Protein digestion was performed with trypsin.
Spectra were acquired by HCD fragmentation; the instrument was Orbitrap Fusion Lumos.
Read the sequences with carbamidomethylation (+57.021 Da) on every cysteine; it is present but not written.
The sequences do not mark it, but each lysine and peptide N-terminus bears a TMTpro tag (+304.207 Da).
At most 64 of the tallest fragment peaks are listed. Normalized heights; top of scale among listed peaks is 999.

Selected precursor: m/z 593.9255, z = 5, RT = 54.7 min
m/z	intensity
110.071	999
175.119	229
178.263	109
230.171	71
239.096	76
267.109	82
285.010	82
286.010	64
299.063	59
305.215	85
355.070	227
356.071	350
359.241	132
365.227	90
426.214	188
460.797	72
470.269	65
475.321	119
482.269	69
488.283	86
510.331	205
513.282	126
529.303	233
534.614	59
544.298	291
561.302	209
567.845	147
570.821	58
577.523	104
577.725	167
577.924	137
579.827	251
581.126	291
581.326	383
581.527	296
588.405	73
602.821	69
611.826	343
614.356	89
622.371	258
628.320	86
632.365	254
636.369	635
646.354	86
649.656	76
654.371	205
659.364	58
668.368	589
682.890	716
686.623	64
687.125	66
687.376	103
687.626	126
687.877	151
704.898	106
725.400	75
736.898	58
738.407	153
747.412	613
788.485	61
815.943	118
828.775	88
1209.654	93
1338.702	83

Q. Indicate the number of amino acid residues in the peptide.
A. Length: 20 residues.

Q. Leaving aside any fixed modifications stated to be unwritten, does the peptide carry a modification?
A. Yes; oxidation on M4.

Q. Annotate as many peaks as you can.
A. 110.07 [imm(H)] | 175.12 [y1] | 267.11 [int(HE)] | 305.22 [tag ion] | 359.24 [y3] | 460.80 [y5++] | 470.27 [y4-H2O] | 475.32 [b2] | 488.28 [y4] | 510.33 [y6++] | 534.61 [b11+++] | 544.30 [y11+++] | 561.30 [b7++] | 567.85 [y7++] | 581.13 [precursor-CH4SO^5] | 581.33 [precursor-CH4SO^5 M+1] | 581.53 [precursor-CH4SO^5 M+2] | 588.41 [b3] | 602.82 [b8-H2O++] | 611.83 [b8++] | 632.37 [y8++] | 649.66 [b14+++] | 659.36 [b9-H2O++] | 668.37 [b9++] | 682.89 [y9++] | 736.90 [b10++] | 738.41 [y10-H2O++] | 747.41 [y10++] | 815.94 [y11++]

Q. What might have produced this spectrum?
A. LGLM[Oxidation]RDDTLHETEDVKEAIR
How sure: 0.99

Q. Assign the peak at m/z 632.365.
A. m/z 632.365 corresponds to y8++, i.e. the last 8 residues (EDVKEAIR), charge 2+.